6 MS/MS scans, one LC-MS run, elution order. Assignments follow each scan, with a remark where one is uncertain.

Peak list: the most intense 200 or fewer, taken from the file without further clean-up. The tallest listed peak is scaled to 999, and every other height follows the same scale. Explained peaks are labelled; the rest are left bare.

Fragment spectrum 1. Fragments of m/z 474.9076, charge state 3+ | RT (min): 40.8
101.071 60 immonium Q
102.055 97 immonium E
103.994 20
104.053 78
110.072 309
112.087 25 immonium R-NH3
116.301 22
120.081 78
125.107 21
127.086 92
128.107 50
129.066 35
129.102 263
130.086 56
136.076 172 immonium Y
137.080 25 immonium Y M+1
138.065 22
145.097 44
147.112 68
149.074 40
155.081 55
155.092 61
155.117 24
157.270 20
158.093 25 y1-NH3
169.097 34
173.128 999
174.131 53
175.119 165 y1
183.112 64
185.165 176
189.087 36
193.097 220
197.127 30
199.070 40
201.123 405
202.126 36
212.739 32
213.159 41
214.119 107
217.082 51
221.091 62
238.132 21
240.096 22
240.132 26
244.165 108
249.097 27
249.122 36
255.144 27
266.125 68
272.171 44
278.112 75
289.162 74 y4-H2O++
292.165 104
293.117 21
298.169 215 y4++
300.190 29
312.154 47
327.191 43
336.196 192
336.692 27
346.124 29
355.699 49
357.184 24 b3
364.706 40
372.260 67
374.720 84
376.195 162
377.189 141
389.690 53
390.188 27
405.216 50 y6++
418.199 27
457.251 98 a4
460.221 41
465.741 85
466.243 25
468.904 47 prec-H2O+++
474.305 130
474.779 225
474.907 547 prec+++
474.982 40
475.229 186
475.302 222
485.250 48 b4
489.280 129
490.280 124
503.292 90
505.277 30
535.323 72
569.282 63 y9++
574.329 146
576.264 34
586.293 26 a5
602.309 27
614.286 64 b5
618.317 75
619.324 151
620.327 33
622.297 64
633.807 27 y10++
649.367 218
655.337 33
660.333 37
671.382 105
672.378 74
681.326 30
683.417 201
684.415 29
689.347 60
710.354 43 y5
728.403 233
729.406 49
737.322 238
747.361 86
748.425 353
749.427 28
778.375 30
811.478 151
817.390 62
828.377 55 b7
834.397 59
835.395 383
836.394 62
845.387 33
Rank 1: RT[Formyl]AQEVDTYRR [doubtful, 30%]; [Formyl]-RTAQEVDTYRR [doubtful, 5%]
Localization is not certain.

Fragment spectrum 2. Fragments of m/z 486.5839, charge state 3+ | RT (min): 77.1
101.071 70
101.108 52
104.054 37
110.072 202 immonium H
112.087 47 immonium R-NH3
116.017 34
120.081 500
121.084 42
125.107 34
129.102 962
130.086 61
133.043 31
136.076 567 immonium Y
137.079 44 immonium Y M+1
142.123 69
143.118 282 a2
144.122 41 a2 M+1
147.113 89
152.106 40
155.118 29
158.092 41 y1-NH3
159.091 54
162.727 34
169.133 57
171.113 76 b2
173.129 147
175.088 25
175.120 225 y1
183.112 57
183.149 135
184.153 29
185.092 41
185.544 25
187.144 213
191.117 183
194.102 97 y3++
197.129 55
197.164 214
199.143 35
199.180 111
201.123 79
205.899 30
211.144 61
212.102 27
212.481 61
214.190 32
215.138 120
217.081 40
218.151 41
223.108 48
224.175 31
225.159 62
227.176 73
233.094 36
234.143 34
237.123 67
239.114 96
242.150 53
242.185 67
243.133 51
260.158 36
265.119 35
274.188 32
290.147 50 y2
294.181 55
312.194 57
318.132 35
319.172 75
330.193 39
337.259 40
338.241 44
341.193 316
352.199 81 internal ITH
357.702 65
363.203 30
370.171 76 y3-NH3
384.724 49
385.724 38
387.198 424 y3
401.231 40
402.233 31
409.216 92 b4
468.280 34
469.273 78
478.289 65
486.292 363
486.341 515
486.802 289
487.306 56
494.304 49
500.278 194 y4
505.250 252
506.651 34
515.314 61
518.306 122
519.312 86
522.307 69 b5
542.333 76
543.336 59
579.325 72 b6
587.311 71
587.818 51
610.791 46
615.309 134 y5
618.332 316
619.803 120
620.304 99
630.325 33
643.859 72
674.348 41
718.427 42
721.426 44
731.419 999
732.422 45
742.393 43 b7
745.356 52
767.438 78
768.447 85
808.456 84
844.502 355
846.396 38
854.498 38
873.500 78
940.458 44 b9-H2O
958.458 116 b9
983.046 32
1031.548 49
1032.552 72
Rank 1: GITHIGYTDLPS[Formyl]R [fairly confident, 90%]

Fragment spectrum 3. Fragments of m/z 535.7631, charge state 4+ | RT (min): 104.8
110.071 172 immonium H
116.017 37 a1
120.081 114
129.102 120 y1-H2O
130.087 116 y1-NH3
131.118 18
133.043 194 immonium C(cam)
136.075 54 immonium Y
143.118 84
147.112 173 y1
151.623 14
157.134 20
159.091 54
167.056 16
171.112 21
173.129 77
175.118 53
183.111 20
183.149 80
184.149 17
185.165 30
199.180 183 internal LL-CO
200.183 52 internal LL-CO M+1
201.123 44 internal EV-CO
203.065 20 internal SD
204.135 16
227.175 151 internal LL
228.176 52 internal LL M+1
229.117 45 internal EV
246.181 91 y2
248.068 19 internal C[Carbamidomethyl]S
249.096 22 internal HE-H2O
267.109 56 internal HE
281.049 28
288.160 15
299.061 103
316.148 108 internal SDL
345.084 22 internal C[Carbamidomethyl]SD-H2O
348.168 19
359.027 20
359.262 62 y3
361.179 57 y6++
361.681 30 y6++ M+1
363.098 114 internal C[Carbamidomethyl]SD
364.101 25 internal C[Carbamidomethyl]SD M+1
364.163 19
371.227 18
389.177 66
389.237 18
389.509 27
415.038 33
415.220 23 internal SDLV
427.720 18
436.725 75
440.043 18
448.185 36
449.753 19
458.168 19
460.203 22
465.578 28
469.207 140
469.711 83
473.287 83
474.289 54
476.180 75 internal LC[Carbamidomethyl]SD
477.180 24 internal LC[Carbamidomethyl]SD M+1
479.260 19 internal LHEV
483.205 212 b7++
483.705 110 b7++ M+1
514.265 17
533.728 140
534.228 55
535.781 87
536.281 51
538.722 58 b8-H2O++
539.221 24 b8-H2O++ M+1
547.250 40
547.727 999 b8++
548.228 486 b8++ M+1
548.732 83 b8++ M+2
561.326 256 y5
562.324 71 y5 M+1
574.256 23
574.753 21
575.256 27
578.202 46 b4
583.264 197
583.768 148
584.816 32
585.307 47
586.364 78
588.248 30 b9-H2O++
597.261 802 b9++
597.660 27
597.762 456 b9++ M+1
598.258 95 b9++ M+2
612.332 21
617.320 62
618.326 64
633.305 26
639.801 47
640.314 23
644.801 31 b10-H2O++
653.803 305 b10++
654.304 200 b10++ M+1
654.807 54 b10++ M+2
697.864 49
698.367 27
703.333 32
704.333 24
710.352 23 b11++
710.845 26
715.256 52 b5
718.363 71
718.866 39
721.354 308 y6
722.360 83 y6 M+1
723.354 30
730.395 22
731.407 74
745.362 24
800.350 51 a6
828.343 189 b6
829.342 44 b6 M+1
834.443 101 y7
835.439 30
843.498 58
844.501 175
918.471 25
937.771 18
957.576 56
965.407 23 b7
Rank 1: C[Pyro-carbamidomethyl]YRDHLHEVLLC[Carbamidomethyl]SDLVK [leaning, 70%]

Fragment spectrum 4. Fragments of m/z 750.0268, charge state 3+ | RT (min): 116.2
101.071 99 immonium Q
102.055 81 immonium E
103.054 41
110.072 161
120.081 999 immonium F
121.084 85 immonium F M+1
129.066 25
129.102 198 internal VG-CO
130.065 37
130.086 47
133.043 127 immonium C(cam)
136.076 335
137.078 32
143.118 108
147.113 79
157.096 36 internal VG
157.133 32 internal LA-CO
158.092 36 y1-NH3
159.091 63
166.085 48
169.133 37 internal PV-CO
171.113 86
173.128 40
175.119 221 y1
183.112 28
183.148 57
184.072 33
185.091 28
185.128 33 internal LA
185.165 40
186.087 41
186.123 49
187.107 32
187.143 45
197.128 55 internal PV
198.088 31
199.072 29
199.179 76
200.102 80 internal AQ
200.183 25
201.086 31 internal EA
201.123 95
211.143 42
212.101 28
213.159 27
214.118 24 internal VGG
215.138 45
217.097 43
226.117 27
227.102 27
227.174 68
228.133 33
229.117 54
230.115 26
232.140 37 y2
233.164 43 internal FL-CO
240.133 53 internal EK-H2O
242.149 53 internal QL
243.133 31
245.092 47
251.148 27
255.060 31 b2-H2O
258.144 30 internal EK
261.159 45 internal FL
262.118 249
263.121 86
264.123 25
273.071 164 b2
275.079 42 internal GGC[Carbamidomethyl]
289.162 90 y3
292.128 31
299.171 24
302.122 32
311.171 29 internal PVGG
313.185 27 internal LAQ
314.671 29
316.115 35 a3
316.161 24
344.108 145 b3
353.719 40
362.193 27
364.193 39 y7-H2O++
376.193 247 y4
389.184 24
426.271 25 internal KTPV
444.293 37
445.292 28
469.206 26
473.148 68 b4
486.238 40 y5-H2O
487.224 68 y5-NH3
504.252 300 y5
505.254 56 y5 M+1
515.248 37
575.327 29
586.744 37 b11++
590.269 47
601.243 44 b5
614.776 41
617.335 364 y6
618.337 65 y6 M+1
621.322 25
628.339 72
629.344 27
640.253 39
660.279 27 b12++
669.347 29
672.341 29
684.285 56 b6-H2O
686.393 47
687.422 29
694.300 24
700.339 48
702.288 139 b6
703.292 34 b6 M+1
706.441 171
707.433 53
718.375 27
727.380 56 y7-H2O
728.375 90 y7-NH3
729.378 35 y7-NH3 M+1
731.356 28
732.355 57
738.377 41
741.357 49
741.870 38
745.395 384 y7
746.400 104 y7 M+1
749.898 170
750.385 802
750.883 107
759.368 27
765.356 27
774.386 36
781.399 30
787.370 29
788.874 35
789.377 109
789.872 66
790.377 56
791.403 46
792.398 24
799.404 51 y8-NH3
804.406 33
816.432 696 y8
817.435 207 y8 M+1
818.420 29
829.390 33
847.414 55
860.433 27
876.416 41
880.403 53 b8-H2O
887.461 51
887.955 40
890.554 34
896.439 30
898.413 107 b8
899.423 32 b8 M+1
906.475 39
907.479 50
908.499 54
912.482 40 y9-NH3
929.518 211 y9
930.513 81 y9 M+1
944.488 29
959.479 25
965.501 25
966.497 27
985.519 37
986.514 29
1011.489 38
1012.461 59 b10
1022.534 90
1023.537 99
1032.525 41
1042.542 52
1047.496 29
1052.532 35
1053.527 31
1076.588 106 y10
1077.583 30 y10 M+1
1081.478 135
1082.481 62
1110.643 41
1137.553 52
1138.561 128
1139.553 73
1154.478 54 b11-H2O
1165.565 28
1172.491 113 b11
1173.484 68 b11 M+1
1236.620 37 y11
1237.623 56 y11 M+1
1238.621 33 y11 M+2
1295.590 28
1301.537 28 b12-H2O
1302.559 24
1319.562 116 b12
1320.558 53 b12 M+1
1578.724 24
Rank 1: [Formyl]-DEAEKTPVGGC[Carbamidomethyl]FLAQLQSGGR [fairly confident, 85%]

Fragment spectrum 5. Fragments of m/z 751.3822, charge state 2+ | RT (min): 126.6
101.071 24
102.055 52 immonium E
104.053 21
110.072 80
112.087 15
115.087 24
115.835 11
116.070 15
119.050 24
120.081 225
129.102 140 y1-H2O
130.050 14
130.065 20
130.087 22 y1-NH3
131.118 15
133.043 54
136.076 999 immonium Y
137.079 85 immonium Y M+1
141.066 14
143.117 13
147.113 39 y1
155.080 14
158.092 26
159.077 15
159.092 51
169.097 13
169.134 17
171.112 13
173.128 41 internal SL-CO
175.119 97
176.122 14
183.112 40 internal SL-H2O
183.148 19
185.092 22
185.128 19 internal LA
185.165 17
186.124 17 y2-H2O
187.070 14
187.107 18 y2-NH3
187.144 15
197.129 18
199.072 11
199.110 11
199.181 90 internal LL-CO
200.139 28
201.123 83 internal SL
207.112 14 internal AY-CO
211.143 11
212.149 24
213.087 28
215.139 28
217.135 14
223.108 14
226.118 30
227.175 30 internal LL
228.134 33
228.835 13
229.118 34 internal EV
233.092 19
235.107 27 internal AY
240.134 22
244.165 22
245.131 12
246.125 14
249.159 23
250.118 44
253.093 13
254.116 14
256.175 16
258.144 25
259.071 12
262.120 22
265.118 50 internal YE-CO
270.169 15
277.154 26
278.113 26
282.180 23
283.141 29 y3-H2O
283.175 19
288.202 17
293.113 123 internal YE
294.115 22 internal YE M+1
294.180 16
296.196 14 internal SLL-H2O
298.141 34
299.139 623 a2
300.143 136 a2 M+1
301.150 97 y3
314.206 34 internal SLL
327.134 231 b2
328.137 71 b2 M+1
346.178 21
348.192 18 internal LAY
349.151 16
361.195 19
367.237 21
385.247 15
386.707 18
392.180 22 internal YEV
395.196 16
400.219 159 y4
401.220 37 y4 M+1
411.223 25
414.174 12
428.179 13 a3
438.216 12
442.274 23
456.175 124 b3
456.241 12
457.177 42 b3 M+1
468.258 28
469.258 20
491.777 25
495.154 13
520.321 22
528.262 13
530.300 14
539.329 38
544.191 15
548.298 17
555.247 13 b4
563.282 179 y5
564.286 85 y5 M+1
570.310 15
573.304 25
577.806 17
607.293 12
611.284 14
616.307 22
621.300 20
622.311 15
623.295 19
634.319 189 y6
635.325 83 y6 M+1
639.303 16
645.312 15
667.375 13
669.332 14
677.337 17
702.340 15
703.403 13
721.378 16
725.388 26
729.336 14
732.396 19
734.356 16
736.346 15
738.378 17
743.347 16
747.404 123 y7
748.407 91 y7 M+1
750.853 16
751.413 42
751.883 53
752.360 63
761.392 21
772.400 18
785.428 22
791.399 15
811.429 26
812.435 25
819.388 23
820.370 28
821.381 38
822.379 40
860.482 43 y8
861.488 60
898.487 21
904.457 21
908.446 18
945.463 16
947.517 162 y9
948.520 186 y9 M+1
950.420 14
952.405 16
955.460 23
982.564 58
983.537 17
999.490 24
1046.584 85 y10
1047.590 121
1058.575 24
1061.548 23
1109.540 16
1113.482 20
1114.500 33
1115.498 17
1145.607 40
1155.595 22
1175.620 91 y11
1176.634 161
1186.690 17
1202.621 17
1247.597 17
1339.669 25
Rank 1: YYEVSLLAYVN[Ammonia-loss]GK [leaning, 75%]

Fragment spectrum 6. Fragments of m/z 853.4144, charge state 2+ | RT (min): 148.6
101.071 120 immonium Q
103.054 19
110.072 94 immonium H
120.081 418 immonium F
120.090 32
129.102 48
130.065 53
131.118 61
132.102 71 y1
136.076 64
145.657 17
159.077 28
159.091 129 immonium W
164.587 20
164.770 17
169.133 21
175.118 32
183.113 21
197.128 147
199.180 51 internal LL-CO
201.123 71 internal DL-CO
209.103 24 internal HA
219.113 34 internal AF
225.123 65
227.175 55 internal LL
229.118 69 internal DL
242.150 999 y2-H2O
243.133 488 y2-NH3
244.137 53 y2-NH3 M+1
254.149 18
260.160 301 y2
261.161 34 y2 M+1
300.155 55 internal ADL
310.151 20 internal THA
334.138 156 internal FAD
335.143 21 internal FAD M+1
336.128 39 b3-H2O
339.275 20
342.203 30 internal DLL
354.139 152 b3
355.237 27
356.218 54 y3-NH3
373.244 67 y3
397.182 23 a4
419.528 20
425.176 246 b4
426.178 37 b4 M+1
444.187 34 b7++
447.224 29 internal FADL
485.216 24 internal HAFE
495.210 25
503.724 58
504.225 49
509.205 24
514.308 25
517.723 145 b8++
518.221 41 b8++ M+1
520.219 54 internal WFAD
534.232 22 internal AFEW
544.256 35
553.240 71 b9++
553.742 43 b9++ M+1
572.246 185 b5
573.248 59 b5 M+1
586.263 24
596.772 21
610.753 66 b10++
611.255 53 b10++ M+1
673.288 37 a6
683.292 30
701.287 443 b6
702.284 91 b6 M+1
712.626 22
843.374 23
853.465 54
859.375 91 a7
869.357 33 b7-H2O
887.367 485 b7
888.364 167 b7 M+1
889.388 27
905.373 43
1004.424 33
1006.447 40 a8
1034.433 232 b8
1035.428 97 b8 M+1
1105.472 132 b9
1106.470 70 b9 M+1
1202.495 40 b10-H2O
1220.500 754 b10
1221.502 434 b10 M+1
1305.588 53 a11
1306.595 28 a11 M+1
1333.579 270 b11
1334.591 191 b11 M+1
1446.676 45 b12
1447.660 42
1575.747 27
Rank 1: DTHAFEWFADLLQL [confident, 99%]

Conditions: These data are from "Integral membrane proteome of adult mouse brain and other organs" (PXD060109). Material from Mus musculus was analysed. Peptides were generated by digestion with trypsin.